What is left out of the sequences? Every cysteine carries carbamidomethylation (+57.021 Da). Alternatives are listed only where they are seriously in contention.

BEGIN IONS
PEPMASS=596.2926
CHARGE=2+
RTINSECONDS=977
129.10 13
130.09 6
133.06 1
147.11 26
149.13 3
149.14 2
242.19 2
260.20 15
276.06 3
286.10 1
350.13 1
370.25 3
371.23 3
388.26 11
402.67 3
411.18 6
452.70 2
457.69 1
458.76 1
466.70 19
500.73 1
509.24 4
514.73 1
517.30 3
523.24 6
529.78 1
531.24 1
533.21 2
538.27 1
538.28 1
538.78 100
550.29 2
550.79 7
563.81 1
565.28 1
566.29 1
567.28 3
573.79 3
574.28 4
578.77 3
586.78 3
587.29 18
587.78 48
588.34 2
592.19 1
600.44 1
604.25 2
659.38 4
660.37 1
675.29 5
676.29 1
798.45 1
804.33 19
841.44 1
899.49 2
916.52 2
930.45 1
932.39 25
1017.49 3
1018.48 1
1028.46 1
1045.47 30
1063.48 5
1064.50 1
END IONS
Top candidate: DCTRAAEQLK
How sure: 0.99
Modified residues: only the fixed ones
Formula: C47H82N16O18S
Calculated monoisotopic mass: 1190.5714 Da
Share of listed intensity explained: 85%
Backbone bonds with an ion: 8 of 9
Measured neutral mass: 1190.571 Da
Order not shown by the fragments: T3-R4
Peak identities:
147.11: y1
260.20: y2
388.26: y3
517.30: y4
588.34: y5
659.38: y6
916.52: y8
458.76: y8^2
538.78: y9^2
276.06: b2
533.21: b4
604.25: b5
675.29: b6
804.33: b7
402.67: b7^2
932.39: b8
466.70: b8^2
1045.47: b9
523.24: b9^2
129.10: y1-18
130.09: y1-17
242.19: y2-18
370.25: y3-18
371.23: y3-17
798.45: y7-17
899.49: y8-17
529.78: y9-18^2
457.69: b8-18^2
1028.46: b9-17
514.73: b9-17^2
587.29: parent-18^2
587.78: parent-17^2

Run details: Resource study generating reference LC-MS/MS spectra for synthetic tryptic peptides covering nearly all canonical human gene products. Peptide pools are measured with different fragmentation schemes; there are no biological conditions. Conditions of this sample: run type: standard. Fragmentation: HCD. The peptides are synthetic standards.